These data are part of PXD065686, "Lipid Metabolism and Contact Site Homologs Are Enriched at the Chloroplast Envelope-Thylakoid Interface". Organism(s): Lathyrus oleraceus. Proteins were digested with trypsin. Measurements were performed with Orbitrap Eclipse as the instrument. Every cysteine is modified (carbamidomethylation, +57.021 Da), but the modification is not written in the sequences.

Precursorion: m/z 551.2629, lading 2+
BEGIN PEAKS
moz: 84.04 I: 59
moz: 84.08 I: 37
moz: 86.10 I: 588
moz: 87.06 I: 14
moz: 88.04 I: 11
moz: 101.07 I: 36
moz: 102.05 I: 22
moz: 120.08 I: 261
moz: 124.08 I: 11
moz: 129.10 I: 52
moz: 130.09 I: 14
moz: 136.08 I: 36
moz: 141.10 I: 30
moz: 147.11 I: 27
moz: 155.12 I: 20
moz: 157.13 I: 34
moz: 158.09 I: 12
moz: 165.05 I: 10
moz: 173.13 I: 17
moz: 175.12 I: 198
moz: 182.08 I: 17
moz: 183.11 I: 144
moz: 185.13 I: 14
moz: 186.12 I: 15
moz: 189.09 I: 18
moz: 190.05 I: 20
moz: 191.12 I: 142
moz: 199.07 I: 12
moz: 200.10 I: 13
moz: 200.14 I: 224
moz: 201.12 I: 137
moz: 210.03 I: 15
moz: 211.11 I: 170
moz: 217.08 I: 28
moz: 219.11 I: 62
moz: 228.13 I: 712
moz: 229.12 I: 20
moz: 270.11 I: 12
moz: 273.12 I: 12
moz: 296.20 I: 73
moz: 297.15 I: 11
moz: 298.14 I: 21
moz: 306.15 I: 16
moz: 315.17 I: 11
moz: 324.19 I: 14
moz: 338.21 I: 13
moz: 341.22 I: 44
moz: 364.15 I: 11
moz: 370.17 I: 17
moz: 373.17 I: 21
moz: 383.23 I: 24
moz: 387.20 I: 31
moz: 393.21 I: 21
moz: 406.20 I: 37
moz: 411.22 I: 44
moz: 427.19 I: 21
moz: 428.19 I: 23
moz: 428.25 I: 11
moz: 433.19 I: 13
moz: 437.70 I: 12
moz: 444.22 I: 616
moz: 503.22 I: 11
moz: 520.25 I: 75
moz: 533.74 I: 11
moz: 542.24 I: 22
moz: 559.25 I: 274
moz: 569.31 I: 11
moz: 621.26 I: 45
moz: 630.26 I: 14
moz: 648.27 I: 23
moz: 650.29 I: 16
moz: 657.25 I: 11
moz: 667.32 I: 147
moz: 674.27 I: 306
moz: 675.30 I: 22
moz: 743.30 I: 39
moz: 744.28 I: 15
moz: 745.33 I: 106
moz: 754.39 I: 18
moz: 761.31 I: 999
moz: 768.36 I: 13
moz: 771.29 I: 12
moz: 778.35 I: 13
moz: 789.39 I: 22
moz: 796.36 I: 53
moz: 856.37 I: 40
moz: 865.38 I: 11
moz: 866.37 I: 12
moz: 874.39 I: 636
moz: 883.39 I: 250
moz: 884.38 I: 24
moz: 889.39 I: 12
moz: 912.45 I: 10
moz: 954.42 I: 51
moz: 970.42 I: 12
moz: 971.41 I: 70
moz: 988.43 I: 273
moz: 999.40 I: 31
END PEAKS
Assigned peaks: 86.10 = L/I immonium; 87.06 = N immonium; 88.04 = D immonium; 158.09 = y1-NH3; 173.13 = internal IS-CO; 175.12 = y1; 183.11 = internal IS-H2O; 200.14 = a2; 201.12 = internal IS; 211.11 = b2-NH3; 228.13 = b2; 270.11 = internal DGP; 273.12 = y2-NH3; 297.15 = internal NIS-H2O; 315.17 = internal NIS; 324.19 = b3-NH3; 341.22 = b3; 370.17 = y3-NH3; 387.20 = y3; 411.22 = b4-NH3; 427.19 = y4-NH3; 428.25 = b4; 437.70 = y8²⁺; 444.22 = y4; 559.25 = y5; 657.25 = y6-NH3; 674.27 = y6; 743.30 = y7-H2O; 744.28 = y7-NH3; 761.31 = y7; 874.39 = y8; 970.42 = y9-H2O; 971.41 = y9-NH3; 988.43 = y9
Hits:
#1 INISDDGPDR (prob. 0.99)
Intensity explained: 71%
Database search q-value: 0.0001
Stretches of unproven order: P8-D9